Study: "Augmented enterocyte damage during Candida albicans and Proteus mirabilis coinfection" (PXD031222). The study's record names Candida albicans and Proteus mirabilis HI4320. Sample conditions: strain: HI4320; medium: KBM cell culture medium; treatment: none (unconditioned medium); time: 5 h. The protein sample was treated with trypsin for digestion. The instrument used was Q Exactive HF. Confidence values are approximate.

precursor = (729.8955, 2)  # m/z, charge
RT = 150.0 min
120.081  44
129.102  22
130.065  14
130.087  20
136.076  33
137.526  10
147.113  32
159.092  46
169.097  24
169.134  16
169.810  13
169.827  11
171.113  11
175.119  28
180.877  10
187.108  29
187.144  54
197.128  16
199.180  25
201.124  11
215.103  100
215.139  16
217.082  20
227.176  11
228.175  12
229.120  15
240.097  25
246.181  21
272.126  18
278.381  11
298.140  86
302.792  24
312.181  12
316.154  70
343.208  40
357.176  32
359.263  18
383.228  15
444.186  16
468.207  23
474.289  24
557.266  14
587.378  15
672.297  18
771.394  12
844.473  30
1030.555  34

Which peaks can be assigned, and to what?
b2 (215.103) | b3-H2O (298.140) | b3 (316.154) | int(TI-CO) (187.144) | imm(W) (159.092) | y8 (1030.555) | int(QLD) (357.176) | y1 (147.113) | y7 (844.473) | a2 (187.108) | y4 (474.289) | y1-H2O (129.102) | y2 (246.181) | y1-NH3 (130.087) | int(DT) (217.082) | y3 (359.263) | int(TI) (215.139) | int(TI-H2O) (197.128) | int(WEQ) (444.186) | y5 (587.378) | int(LD) (229.120) | int(LD-CO) (201.124)

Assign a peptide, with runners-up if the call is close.
  VDTIWEQLDIVK, probability 99%

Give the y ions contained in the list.
y1, y2, y3, y4, y5, y7 and y8.

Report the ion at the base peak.
Assignment for m/z 215.103: b2, i.e. the first 2 residues (VD), charge 1+.